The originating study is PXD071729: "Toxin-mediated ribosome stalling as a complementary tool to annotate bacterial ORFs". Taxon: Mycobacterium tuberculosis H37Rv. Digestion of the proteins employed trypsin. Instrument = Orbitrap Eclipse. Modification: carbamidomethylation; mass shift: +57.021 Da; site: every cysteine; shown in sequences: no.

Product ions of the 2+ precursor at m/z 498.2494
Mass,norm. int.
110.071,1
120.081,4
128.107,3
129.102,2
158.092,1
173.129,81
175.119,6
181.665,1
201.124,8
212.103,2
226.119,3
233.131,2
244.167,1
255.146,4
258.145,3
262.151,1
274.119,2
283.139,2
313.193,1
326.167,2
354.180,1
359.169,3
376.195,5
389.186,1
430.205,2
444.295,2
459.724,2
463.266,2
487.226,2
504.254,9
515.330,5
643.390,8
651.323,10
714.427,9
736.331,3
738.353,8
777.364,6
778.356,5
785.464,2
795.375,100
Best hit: SIGSFQNSR
Posterior probability: 99%
Modified residues: none; Elemental formula: C41H66N14O15; Calculated mass: 994.4832 Da; Share of listed intensity explained: 81%; Backbone bonds with an ion: 7 of 8; Protein: Probable acyl-CoA dehydrogenase FadE20 (fadE20, O33229); Residues: 281-289; Organism: Mycobacterium tuberculosis; Precursor neutral mass: 994.484 Da; Order taken from the database: S1-I2
Identified fragments:
120.081  imm F
158.092  y1-17
173.129  a2
175.119  y1
201.124  b2
258.145  b3
262.151  y2
326.167  y5(2+)
359.169  y3-17
376.195  y3
389.186  y7-18(2+)
487.226  y4-17
504.254  y4
651.323  y5
738.353  y6
777.364  y7-18
778.356  y7-17
795.375  y7